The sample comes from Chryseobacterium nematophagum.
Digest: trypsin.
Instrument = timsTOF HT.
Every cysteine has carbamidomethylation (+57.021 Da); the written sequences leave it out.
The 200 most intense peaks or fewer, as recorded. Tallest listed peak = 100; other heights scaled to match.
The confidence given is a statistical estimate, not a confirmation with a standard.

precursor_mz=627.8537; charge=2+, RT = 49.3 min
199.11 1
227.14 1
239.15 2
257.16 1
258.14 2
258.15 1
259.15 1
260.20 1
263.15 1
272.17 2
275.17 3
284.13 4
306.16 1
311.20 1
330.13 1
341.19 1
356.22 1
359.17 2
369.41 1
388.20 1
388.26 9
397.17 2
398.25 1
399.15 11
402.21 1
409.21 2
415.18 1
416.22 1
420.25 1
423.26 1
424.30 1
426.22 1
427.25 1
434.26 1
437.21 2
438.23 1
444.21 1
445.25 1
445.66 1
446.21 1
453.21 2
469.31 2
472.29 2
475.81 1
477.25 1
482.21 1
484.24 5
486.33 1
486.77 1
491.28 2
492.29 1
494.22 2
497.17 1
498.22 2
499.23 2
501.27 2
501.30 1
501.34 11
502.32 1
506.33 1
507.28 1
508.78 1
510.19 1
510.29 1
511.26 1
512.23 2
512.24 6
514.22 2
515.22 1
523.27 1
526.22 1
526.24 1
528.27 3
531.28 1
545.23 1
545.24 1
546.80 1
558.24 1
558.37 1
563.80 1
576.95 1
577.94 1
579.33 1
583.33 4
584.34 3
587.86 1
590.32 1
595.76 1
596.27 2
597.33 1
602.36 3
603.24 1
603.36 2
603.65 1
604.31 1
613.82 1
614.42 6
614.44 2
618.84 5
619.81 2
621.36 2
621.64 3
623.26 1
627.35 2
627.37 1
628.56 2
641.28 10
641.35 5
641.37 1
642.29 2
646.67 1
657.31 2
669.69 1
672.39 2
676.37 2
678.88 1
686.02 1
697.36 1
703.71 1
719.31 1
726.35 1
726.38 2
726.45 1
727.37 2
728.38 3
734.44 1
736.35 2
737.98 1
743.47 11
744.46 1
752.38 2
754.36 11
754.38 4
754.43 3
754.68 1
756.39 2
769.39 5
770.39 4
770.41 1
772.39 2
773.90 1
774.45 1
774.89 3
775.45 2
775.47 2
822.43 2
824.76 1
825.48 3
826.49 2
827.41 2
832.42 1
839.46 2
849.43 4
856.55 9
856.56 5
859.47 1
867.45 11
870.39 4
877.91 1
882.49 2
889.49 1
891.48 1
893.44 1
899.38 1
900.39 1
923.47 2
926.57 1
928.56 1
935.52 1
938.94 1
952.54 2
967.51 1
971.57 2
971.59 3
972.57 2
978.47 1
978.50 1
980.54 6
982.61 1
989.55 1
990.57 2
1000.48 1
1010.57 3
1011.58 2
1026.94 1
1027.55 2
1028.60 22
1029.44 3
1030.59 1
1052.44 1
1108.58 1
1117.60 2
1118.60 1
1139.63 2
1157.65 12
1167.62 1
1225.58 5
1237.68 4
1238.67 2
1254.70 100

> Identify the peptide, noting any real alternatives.
PEGDLEILLQK (confidence 0.99)

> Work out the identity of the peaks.
mz,ion
275.17,y2
388.26,y3
501.34,y4
614.42,y5
743.47,y6
856.55,y7
971.57,y8
1028.60,y9
1157.65,y10
579.33,y10^2
284.13,b3
399.15,b4
512.24,b5
641.28,b6
754.36,b7
867.45,b8
980.54,b9
1108.58,b10
257.16,y2-H2O
258.14,y2-NH3
726.45,y6-NH3
1010.57,y9-H2O
1139.63,y10-H2O
494.22,b5-H2O
623.26,b6-H2O
736.35,b7-H2O
849.43,b8-H2O
199.11,a2
484.24,a5
952.54,a9
618.84,precursor-H2O^2
1254.70,precursor
356.22,internal LEI
1011.58,y9-H2O+i

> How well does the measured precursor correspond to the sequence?
The calculated value is m/z 627.8506, and the resulting error is +4.9 ppm.